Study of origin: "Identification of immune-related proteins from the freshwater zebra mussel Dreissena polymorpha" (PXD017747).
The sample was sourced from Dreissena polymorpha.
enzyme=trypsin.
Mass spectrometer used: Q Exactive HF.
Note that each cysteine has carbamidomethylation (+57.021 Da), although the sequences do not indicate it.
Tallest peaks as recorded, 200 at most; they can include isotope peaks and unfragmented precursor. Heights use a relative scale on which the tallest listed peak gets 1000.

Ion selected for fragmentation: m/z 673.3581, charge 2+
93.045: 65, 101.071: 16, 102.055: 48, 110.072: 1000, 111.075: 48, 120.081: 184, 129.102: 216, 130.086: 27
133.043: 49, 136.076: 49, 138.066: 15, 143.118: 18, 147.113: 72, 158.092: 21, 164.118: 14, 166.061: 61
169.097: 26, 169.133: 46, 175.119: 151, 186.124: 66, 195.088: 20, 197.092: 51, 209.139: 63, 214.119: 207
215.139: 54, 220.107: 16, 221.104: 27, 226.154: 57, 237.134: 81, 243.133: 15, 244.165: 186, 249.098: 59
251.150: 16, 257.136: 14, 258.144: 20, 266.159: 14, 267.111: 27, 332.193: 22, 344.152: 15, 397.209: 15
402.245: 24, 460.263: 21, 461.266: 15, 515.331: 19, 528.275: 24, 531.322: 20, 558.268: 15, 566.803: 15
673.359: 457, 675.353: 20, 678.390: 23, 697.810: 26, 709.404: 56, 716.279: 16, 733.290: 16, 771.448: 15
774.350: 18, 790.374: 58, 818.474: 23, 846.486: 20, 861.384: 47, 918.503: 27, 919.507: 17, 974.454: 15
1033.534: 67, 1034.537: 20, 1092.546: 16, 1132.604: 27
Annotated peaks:
y1: 147.113
y2: 244.165
y8: 918.503
y9: 1033.534
y10: 1132.604
y10 2+: 566.803
b2: 214.119
y1-H2O: 129.102
y1-NH3: 130.086
y2-H2O: 226.154
b2-NH3: 197.092
a2: 186.124
precursor 2+: 673.359
Imm-E: 102.055
Imm-F: 120.081
y8 13C: 919.507
y9 13C: 1034.537
Matches:
- VNVDFNGKEVPK 0.99
PTMs: none
Molecular formula: C60H96N16O19
Explained intensity: 40%
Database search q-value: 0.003
Source protein: Uncharacterized protein (DPMN_118122, A0A9D4JN80)
Location: 2269-2280
Observed mass: 1344.702 Da
Residues the ladder does not order: V1-N2, F5-V10